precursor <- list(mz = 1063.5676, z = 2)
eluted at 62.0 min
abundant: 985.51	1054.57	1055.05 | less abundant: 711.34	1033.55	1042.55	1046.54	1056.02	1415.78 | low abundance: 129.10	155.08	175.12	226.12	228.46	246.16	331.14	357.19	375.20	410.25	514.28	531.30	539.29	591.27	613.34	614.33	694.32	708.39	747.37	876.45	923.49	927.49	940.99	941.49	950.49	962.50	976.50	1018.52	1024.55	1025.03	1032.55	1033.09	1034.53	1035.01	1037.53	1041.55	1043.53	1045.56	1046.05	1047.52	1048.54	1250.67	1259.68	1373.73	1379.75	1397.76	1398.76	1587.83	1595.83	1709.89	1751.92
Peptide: GPVREGDVLTLLESEREAR
Confidence: secure
Competing matches: -
Error: +3.7 ppm
Matched intensity: 55%
Cleavages seen: 11 of 18
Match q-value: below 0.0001
Measured neutral mass: 2125.121 Da
Order not shown by the fragments: G1-P2, V3-R4, G6-D7, V8-L9, L11-E13, S14-E15
Annotation:
  155.08 b2
  175.12 y1
  246.16 y2
  357.19 y3-18
  375.20 y3
  410.25 b4
  514.28 y4-17
  531.30 y4
  539.29 b5
  694.32 b7-17
  708.39 y12(2+)
  711.34 b7
  747.37 y6
  876.45 b16(2+)
  923.49 b9
  940.99 b17(2+)
  976.50 b18(2+)
  1024.55 b10
  1054.57 prec-18(2+)
  1055.05 prec-17(2+)
  1379.75 b13
  1397.76 y12-18
  1398.76 y12-17
  1415.78 y12
  1587.83 y14
  1595.83 b15
  1751.92 b16

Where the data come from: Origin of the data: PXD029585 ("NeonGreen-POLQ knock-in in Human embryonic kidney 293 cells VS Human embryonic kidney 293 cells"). Sampled organism(s): Homo sapiens. Sample details: strain: HEK-293T; material: nuclear extract; extract: mNeonGreen-Trap immunoprecipitation. Protease used: trypsin. Spectra were recorded on Orbitrap Exploris 480 using HCD fragmentation.